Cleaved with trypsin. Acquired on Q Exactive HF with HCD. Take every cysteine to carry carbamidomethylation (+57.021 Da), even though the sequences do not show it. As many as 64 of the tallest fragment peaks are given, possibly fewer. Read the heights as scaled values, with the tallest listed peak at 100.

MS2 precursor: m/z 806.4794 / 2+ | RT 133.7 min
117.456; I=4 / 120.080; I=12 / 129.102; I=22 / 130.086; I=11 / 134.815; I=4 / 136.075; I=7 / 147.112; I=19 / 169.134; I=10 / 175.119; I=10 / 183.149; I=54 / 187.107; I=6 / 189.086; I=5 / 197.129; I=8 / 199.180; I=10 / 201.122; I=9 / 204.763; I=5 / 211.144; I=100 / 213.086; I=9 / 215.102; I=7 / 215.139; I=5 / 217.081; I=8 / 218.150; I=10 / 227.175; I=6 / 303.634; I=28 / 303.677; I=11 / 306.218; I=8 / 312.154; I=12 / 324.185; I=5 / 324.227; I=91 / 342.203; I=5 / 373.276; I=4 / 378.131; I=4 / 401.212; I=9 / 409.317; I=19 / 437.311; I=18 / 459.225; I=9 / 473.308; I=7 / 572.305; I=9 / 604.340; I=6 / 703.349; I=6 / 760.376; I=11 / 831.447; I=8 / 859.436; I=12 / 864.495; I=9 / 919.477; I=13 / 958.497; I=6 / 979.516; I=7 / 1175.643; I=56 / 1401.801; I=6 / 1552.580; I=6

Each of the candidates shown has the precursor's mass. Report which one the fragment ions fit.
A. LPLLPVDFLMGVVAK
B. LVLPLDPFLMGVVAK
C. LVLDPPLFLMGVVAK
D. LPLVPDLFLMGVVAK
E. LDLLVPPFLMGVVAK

The answer is A, LPLLPVDFLMGVVAK.

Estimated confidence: confident
Assignments:
120.080	imm(F)
129.102	y1-H2O
130.086	y1-NH3
147.112	y1
169.134	int. PV-CO
183.149	a2
187.107	int. VD-CO
197.129	int. PV
199.180	int. LL-CO
201.122	y2-NH3
211.144	b2
215.102	int. VD
218.150	y2
227.175	int. LL
306.218	b3-H2O
312.154	int. PVD
324.227	b3
409.317	a4
437.311	b4
459.225	int. PVDF
473.308	y5
572.305	int. PVDFL
604.340	y6
703.349	int. PVDFLM
864.495	y8
979.516	y9
1175.643	y11
1401.801	y13